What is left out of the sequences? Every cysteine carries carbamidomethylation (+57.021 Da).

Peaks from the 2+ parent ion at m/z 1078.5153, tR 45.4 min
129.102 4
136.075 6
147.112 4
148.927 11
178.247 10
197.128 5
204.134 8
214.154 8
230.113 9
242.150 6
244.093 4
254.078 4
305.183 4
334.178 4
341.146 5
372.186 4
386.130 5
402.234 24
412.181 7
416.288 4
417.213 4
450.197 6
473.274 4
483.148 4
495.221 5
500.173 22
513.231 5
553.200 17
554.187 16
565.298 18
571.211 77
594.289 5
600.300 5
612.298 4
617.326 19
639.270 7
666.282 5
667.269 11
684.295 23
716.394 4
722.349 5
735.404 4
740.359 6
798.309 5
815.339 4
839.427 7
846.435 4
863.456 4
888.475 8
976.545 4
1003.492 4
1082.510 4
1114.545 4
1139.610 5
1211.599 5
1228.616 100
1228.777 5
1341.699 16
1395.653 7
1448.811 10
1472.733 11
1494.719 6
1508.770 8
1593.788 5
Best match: (ac)-NDNNALMIPQDATVQVQDK
Confidence: 0.60
Not ruled out: something unlisted - 0.40
What each peak is: y(11) 1228.616 | b(5) 571.211 | b(6) 684.295 | b(4) 500.173 | y(5) 617.326 | b(5)-H2O 553.200 | b(5)-NH3 554.187 | y(12) 1341.699 | y(13) 1472.733 | b(6)-NH3 667.269 | y(8) 888.475 | internal PQDA 412.181 | y(11)-NH3 1211.599 | b(3) 386.130 | internal PQD 341.146 | internal PQDAT 513.231 | y(5)-NH3 600.300 | b(7)-NH3 798.309 | b(6)-H2O 666.282 | y(1) 147.112 | b(2)-H2O 254.078 | b(4)-NH3 483.148 | internal PQDATV 612.298 | y(6) 716.394 | y(10)-NH3 1114.545 | a(2) 244.093 | y(1)-H2O 129.102 | y(3)-H2O 372.186 | b(7) 815.339

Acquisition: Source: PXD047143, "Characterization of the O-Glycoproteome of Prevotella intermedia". Derived from Prevotella intermedia ATCC 25611 = DSM 20706. Sample details: strain: ATCC 25611. The digestion used trypsin. The spectra were recorded on Orbitrap Fusion Lumos.